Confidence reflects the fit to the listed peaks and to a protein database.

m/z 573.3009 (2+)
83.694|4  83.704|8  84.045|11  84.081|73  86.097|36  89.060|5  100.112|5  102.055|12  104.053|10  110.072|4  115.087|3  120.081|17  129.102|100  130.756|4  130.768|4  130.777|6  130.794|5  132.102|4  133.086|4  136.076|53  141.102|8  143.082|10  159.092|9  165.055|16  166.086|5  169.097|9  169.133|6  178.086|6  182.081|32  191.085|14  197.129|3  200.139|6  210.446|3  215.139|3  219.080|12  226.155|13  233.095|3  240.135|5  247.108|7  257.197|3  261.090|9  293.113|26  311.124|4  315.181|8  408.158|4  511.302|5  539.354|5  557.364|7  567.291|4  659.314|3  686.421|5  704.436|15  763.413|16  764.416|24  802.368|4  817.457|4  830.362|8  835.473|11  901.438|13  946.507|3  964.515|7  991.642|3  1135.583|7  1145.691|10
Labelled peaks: y1 +Y = 182.081, y2 +E = 311.124, b5 = 557.364, b6 +F = 704.436, b7 +M = 835.473, b8 +E = 964.515, y2-H2O = 293.113, b5-H2O = 539.354, b6-H2O = 686.421, b7-H2O = 817.457, b8-H2O = 946.507, internal FME = 408.158, immonium E-H2O = 84.045, immonium K-NH3 = 84.081, immonium L/I = 86.097, immonium E = 102.055, immonium M = 104.053, immonium F = 120.081, immonium Y = 136.076
Possible peptides:
1) KTLTIFMEY | 0.99
Modifications: none
Chemical formula: C54H84N10O15S
Precursor mass error: +3.0 ppm
Explained intensity: 45%
Backbone bonds with an ion: 4 of 8
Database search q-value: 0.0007
Protein: Mitogen-activated protein kinase kinase kinase 3 (MAP3K3, Q99759)
Taxon: Homo sapiens
Observed mass: 1144.587 Da
Order not fixed by the main ion series: K1-I5

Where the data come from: The sample under study is from Homo sapiens. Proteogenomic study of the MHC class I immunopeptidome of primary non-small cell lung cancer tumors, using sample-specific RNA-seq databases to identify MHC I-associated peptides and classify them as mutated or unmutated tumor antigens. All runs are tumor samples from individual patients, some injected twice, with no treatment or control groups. Digestion: none; peptides measured without protease treatment. Source instrument: orbitrap.